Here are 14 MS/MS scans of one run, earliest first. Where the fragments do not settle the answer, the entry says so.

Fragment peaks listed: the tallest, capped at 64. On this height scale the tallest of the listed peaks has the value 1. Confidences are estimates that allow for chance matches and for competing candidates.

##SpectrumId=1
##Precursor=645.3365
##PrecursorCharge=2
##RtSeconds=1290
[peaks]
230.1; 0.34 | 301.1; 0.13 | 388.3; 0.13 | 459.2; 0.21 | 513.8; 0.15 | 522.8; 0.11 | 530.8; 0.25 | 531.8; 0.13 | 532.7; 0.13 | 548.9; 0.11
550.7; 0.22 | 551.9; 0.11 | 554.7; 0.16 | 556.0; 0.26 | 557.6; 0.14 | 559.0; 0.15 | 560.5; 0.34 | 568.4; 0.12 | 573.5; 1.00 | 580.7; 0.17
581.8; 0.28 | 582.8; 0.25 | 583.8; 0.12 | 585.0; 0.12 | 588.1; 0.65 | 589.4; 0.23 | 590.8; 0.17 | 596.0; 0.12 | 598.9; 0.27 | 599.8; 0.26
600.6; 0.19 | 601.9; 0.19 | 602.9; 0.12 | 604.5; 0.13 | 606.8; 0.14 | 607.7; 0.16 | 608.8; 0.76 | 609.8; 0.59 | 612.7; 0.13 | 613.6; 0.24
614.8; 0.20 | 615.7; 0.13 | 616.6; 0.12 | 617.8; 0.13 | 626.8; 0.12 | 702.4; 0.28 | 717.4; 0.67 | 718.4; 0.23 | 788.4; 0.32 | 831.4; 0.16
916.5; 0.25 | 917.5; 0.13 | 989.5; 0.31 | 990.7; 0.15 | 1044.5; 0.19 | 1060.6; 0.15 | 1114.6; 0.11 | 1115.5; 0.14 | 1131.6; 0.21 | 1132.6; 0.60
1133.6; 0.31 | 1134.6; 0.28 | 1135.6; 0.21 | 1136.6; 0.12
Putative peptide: [TMT6plex]-ASAEEAQQAR [0.99]
Precursor mass error: +0.8 ppm
Explained intensity: 28%
Residues the ladder does not order: none
Ion assignments:
mz,ion
573.5,y_5
702.4,y_6
831.4,y_7
989.5,y_9
388.3,b_2
459.2,b_3
717.4,b_5
788.4,b_6
916.5,b_7
1044.5,b_8
1115.5,b_9
718.4,b_5 13C
917.5,b_7 13C
990.7,y_9 13C

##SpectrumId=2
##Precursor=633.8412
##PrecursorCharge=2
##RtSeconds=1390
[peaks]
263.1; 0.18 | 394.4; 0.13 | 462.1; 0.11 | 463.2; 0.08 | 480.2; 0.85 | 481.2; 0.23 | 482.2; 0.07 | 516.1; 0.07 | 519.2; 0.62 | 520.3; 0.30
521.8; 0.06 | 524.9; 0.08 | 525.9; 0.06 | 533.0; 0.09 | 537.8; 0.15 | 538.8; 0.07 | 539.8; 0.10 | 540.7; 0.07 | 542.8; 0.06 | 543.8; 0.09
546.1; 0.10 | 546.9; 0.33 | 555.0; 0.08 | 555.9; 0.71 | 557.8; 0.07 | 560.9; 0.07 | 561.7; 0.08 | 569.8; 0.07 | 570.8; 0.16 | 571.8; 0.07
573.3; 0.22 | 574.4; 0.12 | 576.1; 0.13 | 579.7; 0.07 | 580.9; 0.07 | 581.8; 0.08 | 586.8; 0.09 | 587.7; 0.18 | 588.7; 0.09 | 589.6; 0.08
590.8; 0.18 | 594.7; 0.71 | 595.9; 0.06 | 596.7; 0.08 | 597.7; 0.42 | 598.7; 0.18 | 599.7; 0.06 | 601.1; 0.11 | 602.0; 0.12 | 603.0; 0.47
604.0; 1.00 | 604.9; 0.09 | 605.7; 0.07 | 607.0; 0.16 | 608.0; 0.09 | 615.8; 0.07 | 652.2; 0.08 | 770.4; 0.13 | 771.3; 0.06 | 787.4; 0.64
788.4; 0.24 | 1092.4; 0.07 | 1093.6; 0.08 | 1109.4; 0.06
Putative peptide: [TMT6plex]-GTARGDGTFR [0.35]; alternatively none of these [0.65]
Ion assignments:
mz,ion
480.2,y_4
652.2,y_6
787.4,b_6
394.4,b_6^2
1092.4,b_9
546.9,b_9^2
770.4,b_6-NH3
481.2,y_4 13C
771.3,b_6-NH3 13C
788.4,b_6 13C

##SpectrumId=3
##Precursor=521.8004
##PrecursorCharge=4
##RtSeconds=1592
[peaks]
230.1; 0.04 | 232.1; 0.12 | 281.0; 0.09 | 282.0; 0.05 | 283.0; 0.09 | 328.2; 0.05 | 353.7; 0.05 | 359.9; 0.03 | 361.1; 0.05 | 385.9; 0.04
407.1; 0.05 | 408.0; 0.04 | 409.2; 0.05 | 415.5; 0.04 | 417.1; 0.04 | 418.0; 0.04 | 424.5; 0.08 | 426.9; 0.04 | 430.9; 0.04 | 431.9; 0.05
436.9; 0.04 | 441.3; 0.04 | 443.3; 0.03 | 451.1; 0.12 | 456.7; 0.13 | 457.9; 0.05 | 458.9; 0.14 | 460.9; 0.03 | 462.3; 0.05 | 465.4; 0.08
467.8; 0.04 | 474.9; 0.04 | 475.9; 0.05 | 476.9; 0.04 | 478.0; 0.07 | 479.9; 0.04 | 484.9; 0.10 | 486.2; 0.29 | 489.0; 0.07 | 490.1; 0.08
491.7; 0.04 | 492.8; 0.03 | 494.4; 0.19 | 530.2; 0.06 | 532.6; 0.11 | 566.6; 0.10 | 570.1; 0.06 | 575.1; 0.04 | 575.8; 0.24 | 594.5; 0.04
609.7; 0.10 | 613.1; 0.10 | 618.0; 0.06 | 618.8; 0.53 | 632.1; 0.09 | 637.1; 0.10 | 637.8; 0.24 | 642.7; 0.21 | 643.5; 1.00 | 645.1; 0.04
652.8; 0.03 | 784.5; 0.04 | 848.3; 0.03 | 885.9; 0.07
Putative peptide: [TMT6plex]-K[TMT6plex]GGK[TMT6plex]PPNNNEEGR [0.45]; alternatively none of these [0.55]
Ion assignments:
mz,ion
232.1,y_2
361.1,y_3
490.1,y_4
465.4,y_8^2
532.6,b_9^3
618.8,b_11^3

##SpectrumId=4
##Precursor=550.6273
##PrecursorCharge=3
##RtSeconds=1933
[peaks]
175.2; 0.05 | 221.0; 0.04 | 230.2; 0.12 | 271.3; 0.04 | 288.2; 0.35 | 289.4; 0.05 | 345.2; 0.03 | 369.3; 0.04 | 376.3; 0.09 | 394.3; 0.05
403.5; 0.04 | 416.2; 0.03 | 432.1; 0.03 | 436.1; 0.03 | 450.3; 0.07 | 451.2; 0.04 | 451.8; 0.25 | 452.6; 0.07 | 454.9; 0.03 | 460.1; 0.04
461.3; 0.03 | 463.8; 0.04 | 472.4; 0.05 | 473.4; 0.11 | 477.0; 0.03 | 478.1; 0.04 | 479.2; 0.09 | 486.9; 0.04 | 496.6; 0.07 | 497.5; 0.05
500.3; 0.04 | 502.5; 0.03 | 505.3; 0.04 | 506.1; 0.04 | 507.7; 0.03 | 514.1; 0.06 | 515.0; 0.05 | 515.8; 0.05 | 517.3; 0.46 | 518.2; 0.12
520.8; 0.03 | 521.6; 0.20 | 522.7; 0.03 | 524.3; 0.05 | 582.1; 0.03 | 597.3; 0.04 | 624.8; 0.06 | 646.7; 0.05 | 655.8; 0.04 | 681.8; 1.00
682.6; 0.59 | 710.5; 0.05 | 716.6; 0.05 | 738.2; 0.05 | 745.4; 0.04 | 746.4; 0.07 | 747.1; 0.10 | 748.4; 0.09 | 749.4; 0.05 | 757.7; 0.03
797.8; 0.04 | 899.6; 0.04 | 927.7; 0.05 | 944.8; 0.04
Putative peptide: [TMT6plex]-K[TMT6plex]AEDQC[Carbamidomethyl]GDLR [0.95]
Precursor mass error: -0.5 ppm
Explained intensity: 28%
Residues the ladder does not order: K1-D4, Q5-D8
Ion assignments:
mz,ion
175.2,y_1
288.2,y_2
451.8,b_4^2
681.8,b_8^2

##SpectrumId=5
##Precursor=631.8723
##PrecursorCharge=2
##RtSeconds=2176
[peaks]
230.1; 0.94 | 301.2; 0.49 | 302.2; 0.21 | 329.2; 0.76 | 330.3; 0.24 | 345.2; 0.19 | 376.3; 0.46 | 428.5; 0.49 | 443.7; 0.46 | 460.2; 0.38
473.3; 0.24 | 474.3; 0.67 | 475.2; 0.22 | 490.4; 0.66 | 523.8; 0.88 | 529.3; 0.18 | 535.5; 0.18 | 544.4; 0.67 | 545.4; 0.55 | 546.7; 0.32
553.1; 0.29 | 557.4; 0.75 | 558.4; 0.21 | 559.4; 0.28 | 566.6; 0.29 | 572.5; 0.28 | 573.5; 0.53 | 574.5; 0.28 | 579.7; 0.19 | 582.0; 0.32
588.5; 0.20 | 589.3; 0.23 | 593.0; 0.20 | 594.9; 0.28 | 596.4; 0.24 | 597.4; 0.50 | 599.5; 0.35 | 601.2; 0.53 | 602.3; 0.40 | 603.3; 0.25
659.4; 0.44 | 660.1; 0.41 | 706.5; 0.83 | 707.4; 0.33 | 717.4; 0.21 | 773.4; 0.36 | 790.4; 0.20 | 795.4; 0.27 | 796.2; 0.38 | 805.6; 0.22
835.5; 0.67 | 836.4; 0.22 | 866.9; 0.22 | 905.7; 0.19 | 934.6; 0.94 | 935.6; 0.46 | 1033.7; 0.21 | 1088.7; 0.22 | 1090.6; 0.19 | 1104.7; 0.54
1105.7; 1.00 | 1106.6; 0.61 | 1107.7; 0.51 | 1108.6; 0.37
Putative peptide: [TMT6plex]-VVESENK[TMT6plex] [0.70]; alternatively none of these [0.30]
Ion assignments:
mz,ion
376.3,y_1
490.4,y_2
706.5,y_4
835.5,y_5
934.6,y_6
329.2,b_1
428.5,b_2
557.4,b_3
773.4,b_5
473.3,y_2-NH3
301.2,a_1
529.3,a_3
558.4,b_3 13C
707.4,y_4 13C
836.4,y_5 13C
935.6,y_6 13C

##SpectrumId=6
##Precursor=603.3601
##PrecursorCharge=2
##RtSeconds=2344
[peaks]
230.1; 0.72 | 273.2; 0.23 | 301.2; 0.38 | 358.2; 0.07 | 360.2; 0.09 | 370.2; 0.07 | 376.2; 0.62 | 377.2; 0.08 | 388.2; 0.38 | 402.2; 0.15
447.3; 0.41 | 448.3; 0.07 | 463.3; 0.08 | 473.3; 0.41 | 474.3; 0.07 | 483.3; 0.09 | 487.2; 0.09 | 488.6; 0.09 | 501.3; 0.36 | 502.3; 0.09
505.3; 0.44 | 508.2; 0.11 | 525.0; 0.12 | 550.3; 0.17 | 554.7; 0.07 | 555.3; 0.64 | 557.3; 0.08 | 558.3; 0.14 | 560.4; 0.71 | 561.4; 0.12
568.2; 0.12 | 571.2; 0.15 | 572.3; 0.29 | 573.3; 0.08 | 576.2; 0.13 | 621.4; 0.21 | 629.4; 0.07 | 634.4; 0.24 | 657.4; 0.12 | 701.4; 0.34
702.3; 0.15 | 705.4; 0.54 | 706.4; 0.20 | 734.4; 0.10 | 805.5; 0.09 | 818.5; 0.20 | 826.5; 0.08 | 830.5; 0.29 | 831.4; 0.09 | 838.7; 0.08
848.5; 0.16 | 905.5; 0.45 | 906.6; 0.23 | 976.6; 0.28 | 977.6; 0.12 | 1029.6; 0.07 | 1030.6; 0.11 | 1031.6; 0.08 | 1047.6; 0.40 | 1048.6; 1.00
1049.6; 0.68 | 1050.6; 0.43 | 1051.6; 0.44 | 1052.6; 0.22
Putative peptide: [TMT6plex]-ASIAEEK[TMT6plex] [0.95]
Precursor mass error: -1.0 ppm
Explained intensity: 42%
Residues the ladder does not order: none
Ion assignments:
mz,ion
376.2,y_1
505.3,y_2
634.4,y_3
705.4,y_4
818.5,y_5
905.5,y_6
301.2,b_1
388.2,b_2
501.3,b_3
572.3,b_4
701.4,b_5
830.5,b_6
358.2,y_1-H2O
370.2,b_2-H2O
483.3,b_3-H2O
273.2,a_1
360.2,a_2
473.3,a_3
377.2,y_1 13C
502.3,b_3 13C
573.3,b_4 13C
702.3,b_5 13C
706.4,y_4 13C
831.4,b_6 13C
906.6,y_6 13C

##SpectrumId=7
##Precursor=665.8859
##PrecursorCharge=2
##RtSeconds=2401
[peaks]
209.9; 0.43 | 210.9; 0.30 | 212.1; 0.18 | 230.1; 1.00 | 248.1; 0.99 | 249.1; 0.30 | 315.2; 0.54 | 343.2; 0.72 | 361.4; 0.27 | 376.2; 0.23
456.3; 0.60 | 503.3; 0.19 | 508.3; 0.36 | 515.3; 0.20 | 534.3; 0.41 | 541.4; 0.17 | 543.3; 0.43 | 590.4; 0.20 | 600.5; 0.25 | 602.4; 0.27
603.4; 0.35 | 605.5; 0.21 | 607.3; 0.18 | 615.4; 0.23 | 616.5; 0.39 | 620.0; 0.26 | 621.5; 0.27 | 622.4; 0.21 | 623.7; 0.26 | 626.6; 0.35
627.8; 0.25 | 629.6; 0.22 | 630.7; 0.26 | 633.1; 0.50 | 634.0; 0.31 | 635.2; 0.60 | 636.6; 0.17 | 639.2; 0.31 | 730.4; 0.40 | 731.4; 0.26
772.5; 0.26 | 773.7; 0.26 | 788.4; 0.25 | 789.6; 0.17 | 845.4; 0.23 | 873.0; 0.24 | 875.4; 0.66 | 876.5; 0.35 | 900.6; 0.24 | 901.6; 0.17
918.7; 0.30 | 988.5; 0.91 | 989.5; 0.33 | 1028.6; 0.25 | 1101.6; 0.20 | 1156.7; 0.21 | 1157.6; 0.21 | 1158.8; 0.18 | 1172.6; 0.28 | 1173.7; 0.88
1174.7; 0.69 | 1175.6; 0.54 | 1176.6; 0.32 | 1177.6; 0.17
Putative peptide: [TMT6plex]-LLSTQQQQR [0.95]
Precursor mass error: +0.4 ppm
Explained intensity: 27%
Residues the ladder does not order: T4-Q5
Ion assignments:
mz,ion
788.4,y_6
875.4,y_7
988.5,y_8
343.2,b_1
456.3,b_2
543.3,b_3
772.5,b_5
900.6,b_6
1028.6,b_7
1156.7,b_8
315.2,a_1
515.3,a_3
876.5,y_7 13C
901.6,b_6 13C
989.5,y_8 13C

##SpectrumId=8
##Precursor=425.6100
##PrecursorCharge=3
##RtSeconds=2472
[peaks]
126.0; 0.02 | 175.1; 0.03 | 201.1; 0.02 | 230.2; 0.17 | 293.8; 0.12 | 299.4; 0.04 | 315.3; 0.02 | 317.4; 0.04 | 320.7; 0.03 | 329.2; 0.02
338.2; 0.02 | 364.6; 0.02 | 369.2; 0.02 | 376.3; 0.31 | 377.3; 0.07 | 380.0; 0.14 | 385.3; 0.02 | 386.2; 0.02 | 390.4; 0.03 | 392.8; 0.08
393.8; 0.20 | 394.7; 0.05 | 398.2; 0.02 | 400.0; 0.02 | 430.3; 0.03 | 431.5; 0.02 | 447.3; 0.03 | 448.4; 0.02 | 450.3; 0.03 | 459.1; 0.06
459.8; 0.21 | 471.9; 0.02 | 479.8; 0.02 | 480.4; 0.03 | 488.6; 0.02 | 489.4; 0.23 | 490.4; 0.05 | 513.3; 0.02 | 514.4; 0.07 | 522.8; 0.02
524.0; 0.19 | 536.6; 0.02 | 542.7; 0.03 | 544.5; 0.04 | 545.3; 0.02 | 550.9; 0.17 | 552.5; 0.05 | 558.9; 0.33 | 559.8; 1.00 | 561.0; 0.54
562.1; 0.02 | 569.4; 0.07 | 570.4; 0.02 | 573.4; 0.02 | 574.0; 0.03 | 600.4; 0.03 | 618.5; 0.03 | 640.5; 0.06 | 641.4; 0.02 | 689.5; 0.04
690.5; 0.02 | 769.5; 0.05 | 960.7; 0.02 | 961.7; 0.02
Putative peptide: [TMT6plex]-SLRAELK[TMT6plex] [0.90]
Precursor mass error: -3.3 ppm
Explained intensity: 26%
Residues the ladder does not order: none
Ion assignments:
mz,ion
376.3,y_1
489.4,y_2
618.5,y_3
689.5,y_4
479.8,y_6^2
317.4,b_1
430.3,b_2
293.8,b_3^2
393.8,b_5^2
450.3,b_6^2
600.4,y_3-H2O
569.4,b_3-NH3
769.5,b_5-NH3
377.3,y_1 13C
490.4,y_2 13C
570.4,b_3-NH3 13C
690.5,y_4 13C

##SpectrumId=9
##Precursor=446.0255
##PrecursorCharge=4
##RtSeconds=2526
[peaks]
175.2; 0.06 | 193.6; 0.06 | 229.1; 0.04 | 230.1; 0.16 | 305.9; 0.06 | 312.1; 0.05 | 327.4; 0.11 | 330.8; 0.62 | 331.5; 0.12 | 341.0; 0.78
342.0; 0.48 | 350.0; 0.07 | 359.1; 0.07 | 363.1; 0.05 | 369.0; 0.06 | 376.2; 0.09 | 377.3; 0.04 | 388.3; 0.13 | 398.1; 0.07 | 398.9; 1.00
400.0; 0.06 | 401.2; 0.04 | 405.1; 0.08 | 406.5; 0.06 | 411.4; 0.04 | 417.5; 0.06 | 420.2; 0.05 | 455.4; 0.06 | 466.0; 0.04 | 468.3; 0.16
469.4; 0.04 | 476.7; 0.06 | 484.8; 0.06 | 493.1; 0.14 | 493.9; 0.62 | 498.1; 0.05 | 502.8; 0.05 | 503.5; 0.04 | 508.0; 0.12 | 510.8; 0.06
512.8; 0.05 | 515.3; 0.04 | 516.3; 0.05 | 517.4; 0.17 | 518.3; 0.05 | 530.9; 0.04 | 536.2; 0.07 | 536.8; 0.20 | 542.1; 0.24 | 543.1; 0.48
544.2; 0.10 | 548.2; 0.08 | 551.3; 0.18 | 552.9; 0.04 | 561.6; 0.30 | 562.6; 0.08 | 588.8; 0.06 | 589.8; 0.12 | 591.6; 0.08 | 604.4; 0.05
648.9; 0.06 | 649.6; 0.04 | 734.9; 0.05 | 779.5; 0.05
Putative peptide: [TMT6plex]-RVPVDLPDK[TMT6plex]AGR [0.95]
Precursor mass error: +0.2 ppm
Explained intensity: 35%
Residues the ladder does not order: R1-V4, L6-P7, K9-A10
Ion assignments:
mz,ion
175.2,y_1
330.8,y_4^2
388.3,y_5^2
493.1,y_7^2
551.3,y_8^2
398.9,b_5^2
561.6,b_8^2
517.4,b_10^3
542.1,y_8-H2O^2
468.3,b_2-NH3
469.4,b_2-NH3 13C

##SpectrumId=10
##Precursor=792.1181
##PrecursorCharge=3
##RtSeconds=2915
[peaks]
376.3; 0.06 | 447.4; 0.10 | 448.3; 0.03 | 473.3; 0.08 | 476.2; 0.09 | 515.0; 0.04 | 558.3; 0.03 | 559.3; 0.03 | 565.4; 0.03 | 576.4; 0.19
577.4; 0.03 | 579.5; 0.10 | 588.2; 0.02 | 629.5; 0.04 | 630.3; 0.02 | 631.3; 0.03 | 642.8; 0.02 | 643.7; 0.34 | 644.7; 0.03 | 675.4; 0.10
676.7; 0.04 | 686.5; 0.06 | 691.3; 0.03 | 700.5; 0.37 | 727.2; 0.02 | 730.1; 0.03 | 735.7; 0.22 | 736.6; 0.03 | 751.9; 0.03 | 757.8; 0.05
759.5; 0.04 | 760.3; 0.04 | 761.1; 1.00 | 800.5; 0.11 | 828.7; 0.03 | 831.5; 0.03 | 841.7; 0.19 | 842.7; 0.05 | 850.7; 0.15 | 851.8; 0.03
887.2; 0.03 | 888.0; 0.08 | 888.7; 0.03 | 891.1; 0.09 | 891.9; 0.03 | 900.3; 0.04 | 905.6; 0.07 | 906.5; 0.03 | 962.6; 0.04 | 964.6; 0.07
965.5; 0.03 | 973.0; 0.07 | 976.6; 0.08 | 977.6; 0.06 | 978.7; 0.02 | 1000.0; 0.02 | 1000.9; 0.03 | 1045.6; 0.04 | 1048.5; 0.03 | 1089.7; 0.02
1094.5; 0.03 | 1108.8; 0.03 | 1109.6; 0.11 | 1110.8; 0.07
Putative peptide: [TMT6plex]-EK[TMT6plex]TPNEQLAETVEAK[TMT6plex] [0.95]
Precursor mass error: -1.5 ppm
Explained intensity: 38%
Residues the ladder does not order: E1-E6, E10-T11
Ion assignments:
mz,ion
376.3,y_1
447.4,y_2
576.4,y_3
675.4,y_4
905.6,y_6
976.6,y_7
1089.7,y_8
579.5,b_6^2
643.7,b_7^2
735.7,b_9^2
850.7,b_11^2
964.6,b_13^2
759.5,y_5-NH3
841.7,b_11-H2O^2
891.1,b_12-H2O^2
448.3,y_2 13C
577.4,y_3 13C
906.5,y_6 13C
977.6,y_7 13C

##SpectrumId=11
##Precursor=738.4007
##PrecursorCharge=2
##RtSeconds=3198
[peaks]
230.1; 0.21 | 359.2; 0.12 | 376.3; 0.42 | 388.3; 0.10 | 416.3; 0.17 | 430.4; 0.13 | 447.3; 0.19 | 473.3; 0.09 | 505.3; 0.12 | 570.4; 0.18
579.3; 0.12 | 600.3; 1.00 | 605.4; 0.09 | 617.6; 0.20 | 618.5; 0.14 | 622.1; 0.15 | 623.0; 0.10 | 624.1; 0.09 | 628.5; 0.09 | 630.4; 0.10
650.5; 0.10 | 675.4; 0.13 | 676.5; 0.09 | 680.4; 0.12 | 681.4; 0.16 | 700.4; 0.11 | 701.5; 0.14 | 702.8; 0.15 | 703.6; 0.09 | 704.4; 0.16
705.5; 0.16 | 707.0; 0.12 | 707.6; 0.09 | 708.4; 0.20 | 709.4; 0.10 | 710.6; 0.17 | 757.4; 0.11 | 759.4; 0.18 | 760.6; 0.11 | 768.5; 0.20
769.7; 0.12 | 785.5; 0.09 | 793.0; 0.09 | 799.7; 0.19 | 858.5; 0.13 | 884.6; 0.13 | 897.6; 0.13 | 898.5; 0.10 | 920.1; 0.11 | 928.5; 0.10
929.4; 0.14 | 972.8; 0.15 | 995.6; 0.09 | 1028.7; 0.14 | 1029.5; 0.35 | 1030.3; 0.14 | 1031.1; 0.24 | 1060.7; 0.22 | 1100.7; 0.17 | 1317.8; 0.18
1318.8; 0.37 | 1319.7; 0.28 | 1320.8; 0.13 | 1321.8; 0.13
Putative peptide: [TMT6plex]-WYESYAAK[TMT6plex] [0.90]
Precursor mass error: +0.4 ppm
Explained intensity: 26%
Residues the ladder does not order: Y5-A6
Ion assignments:
mz,ion
376.3,y_1
447.3,y_2
681.4,y_4
768.5,y_5
897.6,y_6
1060.7,y_7
416.3,b_1
579.3,b_2
708.4,b_3
1029.5,b_6
359.2,y_1-NH3
388.3,a_1
680.4,a_3
709.4,b_3 13C
769.7,y_5 13C

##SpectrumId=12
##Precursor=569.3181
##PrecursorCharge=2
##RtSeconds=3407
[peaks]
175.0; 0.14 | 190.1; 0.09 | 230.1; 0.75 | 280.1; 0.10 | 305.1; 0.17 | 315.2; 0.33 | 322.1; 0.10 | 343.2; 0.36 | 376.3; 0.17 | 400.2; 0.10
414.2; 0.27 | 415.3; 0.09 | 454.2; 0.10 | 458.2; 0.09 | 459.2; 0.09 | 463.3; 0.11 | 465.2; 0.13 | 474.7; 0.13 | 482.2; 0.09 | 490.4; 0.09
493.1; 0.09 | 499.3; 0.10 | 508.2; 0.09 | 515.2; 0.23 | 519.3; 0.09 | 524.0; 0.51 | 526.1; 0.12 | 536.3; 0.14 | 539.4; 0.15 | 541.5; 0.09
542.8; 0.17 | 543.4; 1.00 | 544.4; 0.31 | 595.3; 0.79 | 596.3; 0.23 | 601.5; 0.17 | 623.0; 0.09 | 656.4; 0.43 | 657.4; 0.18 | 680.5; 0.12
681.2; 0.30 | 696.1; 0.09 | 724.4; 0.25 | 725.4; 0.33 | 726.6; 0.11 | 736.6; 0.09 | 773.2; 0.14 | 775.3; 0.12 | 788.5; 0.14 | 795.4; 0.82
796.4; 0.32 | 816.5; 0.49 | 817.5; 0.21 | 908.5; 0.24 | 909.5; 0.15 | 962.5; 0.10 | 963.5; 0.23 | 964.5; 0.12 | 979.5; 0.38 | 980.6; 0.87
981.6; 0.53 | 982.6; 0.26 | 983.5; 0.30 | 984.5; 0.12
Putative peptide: [TMT6plex]-IAELC[Carbamidomethyl]FR [0.95]
Precursor mass error: +0.1 ppm
Explained intensity: 45%
Residues the ladder does not order: none
Ion assignments:
mz,ion
175.0,y_1
322.1,y_2
482.2,y_3
595.3,y_4
724.4,y_5
795.4,y_6
343.2,b_1
414.2,b_2
543.4,b_3
656.4,b_4
816.5,b_5
963.5,b_6
465.2,y_3-NH3
315.2,a_1
415.3,b_2 13C
544.4,b_3 13C
596.3,y_4 13C
657.4,b_4 13C
796.4,y_6 13C
817.5,b_5 13C
964.5,b_6 13C

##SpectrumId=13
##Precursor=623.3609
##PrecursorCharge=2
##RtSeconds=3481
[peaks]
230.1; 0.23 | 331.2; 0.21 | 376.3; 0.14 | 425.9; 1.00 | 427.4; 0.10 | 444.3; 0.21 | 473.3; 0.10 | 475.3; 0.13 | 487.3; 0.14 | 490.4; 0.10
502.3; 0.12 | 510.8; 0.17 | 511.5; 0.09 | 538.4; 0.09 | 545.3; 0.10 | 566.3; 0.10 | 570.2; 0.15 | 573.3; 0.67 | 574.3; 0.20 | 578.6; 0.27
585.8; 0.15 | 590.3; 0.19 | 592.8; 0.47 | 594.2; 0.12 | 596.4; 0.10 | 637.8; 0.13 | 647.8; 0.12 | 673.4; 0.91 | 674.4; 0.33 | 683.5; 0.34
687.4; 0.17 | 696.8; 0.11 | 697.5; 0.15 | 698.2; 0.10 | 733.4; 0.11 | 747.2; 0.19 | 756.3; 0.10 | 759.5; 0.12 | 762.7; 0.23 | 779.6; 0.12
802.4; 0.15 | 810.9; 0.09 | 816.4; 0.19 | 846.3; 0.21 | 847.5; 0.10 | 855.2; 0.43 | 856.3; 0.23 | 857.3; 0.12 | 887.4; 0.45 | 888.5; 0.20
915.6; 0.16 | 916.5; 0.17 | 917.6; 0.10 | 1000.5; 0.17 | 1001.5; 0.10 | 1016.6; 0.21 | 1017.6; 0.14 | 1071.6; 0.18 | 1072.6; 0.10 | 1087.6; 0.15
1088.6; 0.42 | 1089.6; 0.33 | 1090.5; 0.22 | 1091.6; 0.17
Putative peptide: [TMT6plex]-TLEWGALAR [0.99]
Precursor mass error: -0.6 ppm
Explained intensity: 34%
Residues the ladder does not order: none
Ion assignments:
mz,ion
487.3,y_5
673.4,y_6
802.4,y_7
915.6,y_8
331.2,b_1
444.3,b_2
573.3,b_3
759.5,b_4
816.4,b_5
887.4,b_6
1000.5,b_7
1071.6,b_8
545.3,a_3
574.3,b_3 13C
674.4,y_6 13C
888.5,b_6 13C
1001.5,b_7 13C
1072.6,b_8 13C

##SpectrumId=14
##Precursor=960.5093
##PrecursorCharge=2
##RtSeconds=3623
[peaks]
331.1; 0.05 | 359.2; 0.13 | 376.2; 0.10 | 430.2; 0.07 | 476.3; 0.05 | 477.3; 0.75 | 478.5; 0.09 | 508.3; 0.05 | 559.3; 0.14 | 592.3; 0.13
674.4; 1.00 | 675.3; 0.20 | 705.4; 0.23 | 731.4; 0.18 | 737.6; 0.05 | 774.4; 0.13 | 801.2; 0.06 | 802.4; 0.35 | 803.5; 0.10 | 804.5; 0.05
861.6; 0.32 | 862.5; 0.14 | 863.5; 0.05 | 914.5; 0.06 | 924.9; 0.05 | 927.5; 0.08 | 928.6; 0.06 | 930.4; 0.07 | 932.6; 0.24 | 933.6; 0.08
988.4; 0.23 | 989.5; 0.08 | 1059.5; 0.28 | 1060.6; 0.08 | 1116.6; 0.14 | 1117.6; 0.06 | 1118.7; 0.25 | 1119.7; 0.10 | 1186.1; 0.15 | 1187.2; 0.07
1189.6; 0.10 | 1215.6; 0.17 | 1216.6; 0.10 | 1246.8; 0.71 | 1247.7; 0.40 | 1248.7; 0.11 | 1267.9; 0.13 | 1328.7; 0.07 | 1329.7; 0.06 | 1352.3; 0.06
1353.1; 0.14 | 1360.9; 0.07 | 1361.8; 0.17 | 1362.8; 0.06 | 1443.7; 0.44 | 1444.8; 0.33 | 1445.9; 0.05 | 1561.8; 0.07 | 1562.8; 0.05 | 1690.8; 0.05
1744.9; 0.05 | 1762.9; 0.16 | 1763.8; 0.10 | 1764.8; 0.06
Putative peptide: unassigned

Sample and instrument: Sample organism: Pelagomonas calceolata. Enzymatic digestion was performed using trypsin. Spectra were acquired by CID fragmentation; the instrument was LTQ Orbitrap Velos. Low-resolution MS/MS; allow 0.5 m/z on fragment masses.